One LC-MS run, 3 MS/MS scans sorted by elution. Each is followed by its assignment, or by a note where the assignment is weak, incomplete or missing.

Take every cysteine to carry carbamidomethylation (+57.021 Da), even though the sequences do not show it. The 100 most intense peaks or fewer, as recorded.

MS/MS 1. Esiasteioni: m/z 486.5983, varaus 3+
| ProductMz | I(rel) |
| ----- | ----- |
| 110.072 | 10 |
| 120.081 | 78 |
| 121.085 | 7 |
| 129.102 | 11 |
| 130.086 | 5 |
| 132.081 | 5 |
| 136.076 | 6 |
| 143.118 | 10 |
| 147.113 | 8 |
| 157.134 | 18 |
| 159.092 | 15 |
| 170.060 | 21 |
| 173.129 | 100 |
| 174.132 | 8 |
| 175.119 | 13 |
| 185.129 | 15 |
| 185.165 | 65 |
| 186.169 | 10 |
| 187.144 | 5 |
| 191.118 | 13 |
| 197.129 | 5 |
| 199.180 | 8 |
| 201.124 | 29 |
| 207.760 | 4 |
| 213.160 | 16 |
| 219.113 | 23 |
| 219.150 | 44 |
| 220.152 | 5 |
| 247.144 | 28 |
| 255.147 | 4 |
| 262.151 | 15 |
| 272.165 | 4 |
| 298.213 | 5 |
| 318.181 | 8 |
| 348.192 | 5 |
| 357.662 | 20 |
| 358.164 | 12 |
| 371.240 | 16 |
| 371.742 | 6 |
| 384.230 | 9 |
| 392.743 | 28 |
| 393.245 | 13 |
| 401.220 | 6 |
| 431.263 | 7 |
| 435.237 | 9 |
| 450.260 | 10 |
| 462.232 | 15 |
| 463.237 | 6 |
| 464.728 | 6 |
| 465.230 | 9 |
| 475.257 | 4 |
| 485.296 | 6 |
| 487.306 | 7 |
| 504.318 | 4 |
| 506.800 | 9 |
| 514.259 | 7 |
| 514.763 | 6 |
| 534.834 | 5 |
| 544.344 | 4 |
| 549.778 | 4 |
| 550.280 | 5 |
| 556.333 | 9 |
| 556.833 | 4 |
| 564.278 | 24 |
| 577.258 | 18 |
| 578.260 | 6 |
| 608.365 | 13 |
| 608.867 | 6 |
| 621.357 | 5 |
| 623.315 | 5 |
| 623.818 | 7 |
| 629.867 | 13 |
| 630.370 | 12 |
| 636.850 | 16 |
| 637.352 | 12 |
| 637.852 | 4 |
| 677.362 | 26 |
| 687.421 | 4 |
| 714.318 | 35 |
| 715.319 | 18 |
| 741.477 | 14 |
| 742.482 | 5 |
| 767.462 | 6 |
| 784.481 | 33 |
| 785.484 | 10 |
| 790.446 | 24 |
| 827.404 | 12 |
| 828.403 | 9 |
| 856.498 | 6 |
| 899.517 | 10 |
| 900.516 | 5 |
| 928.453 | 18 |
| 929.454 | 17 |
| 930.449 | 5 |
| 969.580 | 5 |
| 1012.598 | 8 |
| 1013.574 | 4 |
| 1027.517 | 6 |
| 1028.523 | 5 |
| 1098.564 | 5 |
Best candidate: LVFAVTIHDAESR, almost certain
Mods: none
Precursor error: +3.9 ppm
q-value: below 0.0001
What each peak is: imm F (120.081), a2 (185.165), y6 (714.318), y6^2 (357.662), y8 (928.453), y6 13C (715.319), y5 (577.258), y8 13C (929.454), b2 (213.160), y4 (462.232), y2 (262.151), y1 (175.119), y7 (827.404), y6^2 13C (358.164), imm H (110.072), a2 13C (186.169), y7 13C (828.403), int(VFA) (318.181), imm F 13C (121.085), y9^2 (514.259), b4 (431.263), y8^2 (464.728), y5 13C (578.260), y9 (1027.517), y9^2 13C (514.763), y4 13C (463.237), y10^2 13C (550.280), y9 13C (1028.523), y11^2 (623.315), y8 13C2 (930.449), y10 (1098.564), y10^2 (549.778)

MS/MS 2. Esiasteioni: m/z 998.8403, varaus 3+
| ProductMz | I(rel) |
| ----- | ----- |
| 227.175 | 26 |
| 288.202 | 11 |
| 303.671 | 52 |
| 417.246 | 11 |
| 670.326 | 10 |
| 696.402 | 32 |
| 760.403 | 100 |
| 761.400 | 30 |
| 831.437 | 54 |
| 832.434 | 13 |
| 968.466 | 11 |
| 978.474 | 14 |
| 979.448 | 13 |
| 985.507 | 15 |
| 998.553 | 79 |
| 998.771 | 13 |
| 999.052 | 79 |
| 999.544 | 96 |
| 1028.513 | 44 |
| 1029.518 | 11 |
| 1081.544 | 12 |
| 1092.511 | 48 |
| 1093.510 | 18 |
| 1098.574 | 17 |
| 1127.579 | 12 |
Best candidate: LLESQQTNAILTTFNEVNM[Oxidation]APVM[Oxidation]ELR, highly likely
Mods: oxidation on M19 and oxidation on M23
Precursor error: +5.1 ppm
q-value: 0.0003
What each peak is: y6 (760.403), y7 (831.437), y9 (1092.511), y9-CH4SO (1028.513), y6-CH4SO (696.402), y6 13C (761.400), b2 (227.175), y9 13C (1093.510), b10 (1098.574), b9 (985.507), y8 (978.474), y7 13C (832.434), y10-CH4SO (1127.579), b10-NH3 (1081.544), y2 (288.202), y9-CH4SO 13C (1029.518), b9-NH3 (968.466), y3 (417.246)

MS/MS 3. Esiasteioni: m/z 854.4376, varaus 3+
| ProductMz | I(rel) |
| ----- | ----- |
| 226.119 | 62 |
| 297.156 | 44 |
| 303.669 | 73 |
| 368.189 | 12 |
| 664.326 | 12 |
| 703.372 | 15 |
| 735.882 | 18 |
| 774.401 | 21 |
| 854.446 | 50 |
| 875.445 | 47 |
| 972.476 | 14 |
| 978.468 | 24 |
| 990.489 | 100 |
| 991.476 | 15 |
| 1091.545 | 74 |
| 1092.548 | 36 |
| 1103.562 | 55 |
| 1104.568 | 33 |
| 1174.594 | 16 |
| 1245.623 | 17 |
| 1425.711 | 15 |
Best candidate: VGGEEFM[Oxidation]VLLPQAALDTARSVGER, more likely than not; VGGEEFM[Oxidation]VLLPQAGLDTARSIGER, less likely
The fragments do not clearly separate these candidates.
What each peak is, taking the likeliest candidate: y9 (990.489), b10 (1091.545), int(PQ) (226.119), y10 (1103.562), int(PQA) (297.156), b10 13C (1092.548), y10 13C (1104.568), b9 (978.468), y7 (774.401), y14^2 (735.882), y12 (1245.623), y11 (1174.594), y6 (703.372), y9-H2O (972.476), int(PQAA) (368.189)

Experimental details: Sample: Burkholderia sp. H5.7(2011). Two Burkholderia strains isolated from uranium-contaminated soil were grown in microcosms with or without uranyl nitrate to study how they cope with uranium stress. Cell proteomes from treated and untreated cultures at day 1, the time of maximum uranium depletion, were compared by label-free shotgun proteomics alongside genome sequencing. Sample conditions: strain: SRS-46; genome: SAMN08567954; material: cells; treatment: uranyl nitrate; dose: 1000 µM uranium; time: 1 day; medium: 4 M medium with 0.04% yeast extract. The peptides result from digestion with trypsin. The spectra were recorded on Q Exactive.